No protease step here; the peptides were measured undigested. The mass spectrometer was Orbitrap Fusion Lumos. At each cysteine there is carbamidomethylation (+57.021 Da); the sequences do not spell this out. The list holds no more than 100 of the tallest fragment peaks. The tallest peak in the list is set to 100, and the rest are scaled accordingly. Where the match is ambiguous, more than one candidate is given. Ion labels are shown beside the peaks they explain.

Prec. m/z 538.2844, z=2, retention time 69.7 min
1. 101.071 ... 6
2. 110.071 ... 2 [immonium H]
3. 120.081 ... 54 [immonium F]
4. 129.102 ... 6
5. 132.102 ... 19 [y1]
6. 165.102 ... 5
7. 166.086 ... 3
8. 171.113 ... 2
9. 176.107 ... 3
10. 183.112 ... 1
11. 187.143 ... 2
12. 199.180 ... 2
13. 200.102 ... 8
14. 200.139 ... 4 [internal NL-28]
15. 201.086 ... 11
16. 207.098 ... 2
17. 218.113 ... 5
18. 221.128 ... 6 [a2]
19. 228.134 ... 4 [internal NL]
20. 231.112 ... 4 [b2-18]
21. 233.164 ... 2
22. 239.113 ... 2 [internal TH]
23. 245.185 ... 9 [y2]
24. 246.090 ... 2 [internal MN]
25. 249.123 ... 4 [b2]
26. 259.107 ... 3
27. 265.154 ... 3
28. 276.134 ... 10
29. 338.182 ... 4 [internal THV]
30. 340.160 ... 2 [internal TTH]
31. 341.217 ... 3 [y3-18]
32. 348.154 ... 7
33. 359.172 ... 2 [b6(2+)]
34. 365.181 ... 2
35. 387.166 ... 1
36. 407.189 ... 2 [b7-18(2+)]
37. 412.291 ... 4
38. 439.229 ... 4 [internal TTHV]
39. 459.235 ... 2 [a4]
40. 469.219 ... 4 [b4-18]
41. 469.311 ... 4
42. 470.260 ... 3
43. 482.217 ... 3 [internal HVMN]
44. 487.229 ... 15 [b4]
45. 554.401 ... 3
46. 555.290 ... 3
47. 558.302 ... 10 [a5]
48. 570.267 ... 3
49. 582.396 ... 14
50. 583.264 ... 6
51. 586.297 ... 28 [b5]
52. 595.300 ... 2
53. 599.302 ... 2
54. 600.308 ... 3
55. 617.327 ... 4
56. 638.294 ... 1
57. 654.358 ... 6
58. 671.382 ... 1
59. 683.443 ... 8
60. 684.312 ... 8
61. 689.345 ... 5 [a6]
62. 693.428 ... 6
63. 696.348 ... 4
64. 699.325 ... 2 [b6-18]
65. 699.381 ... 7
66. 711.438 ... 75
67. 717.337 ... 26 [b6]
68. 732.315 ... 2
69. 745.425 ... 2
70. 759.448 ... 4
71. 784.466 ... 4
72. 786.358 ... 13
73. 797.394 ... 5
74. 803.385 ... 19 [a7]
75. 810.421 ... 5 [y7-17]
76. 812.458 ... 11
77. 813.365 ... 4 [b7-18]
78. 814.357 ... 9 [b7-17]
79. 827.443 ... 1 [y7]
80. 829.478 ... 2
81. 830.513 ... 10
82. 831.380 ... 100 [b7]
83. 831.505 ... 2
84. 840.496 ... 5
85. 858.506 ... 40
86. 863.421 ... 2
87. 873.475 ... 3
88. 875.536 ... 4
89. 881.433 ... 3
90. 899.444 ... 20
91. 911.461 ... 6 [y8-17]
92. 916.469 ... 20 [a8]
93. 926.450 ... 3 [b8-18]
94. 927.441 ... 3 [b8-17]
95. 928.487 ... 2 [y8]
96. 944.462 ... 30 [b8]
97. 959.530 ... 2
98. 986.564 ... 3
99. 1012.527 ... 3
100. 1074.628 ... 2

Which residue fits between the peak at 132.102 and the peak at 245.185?
Delta = 113.083; match: leucine or isoleucine (L/I) (residue mass 113.084).

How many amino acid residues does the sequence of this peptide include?
The peptide has 9 residues.

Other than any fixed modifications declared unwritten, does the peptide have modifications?
None.

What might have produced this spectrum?
* FTTHVMNLL, 0.99

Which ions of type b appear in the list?
b2, b4, b5, b6, b7 and b8.

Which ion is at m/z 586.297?
m/z 586.297 corresponds to b5, i.e. the first 5 residues (FTTHV), charge 1+.